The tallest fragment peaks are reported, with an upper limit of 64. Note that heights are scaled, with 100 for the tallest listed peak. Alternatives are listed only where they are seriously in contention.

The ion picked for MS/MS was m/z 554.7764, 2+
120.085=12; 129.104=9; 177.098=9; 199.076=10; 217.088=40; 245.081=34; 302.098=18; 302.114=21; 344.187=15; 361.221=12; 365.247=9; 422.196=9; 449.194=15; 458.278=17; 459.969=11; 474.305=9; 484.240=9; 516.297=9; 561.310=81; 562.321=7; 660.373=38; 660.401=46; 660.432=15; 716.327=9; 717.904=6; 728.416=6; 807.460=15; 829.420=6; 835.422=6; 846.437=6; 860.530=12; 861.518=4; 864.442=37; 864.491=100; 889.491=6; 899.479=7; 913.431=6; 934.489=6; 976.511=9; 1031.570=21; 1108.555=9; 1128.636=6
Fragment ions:
- y4, 561.310
- y5 +V, 660.373
- y6 +F, 807.460
- y7 +G, 864.491
- b2 +DE, 245.081
- b3 +G, 302.098
- y2-NH3, 344.187
- y7-H2O, 846.437
- y8-NH3, 976.511
- a2, 217.088
- parent, 1108.555
- y4 13C, 562.321
Proposed peptides:
#1 DEGFVSLWR (0.99)
PTMs: none
Molecular formula: C51H73N13O15
Error: +3.0 ppm
Matched intensity: 51%
Bond coverage: 4 of 8
Neutral mass: 1107.538 Da

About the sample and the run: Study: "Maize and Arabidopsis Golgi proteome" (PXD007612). The study's record names Arabidopsis thaliana and Zea mays. The study compares the proteomes of ER and Golgi membranes isolated by flotation centrifugation from etiolated maize coleoptiles and young Arabidopsis leaves, focusing on cell wall synthesis enzymes. Maize Golgi membranes were further separated by free-flow electrophoresis into fractions to examine how the proteins are distributed across them. Enzymatic digestion was performed using trypsin. Instrument used: TripleTOF 5600.